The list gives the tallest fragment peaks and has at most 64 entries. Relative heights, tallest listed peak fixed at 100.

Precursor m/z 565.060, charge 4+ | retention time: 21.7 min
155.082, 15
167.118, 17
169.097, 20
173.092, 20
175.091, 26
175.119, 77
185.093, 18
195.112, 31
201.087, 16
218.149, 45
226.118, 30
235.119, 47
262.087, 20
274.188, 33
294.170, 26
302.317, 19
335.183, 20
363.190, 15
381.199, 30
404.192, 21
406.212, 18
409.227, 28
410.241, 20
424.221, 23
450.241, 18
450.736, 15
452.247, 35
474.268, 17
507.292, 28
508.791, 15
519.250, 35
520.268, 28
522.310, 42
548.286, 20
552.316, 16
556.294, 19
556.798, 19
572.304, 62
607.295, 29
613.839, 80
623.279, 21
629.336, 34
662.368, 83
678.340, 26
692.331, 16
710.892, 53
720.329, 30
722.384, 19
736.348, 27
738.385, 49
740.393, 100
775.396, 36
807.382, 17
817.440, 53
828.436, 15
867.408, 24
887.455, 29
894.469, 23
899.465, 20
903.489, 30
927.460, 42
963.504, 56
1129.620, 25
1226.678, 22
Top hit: STKPSAPAPPPPPSKPTVSASGAK
Match confidence: very likely
Runners-up: none
Chemical formula: C100H165N27O32 | Monoisotopic mass: 2256.2114 Da | Intensity explained: 39% | Bonds covered: 10 of 23 | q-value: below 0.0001 | Residues the ladder does not order: S1-A6, P13-K15, P16-V18, S19-G22, A23-K24
Identified fragments:
218.15 y2
520.27 y6
817.44 y9
409.23 y9++
1129.62 y12
1226.68 y13
613.84 y13++
662.37 y14++
710.89 y15++
474.27 y15+++
572.30 b6
335.18 b7++
740.39 b8
173.09 y4-NH3++
556.80 y12-NH3++
722.38 b8-H2O
556.29 b12-NH3++
410.24 PPSK internal
424.22 PSAPA internal
507.29 PPPSK internal

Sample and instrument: Organism of origin: Giardia duodenalis assemblage B. Trophozoite pellets lysed in 8 M urea, reduced, alkylated, acetone precipitated, trypsin digested; 500 ng injected in triplicate on EASY-nLC 1000 C18 60 min gradient, Q Exactive HF, top-15 data-dependent acquisition. Cleavage enzyme: trypsin. Run on Q Exactive HF, fragmented with HCD.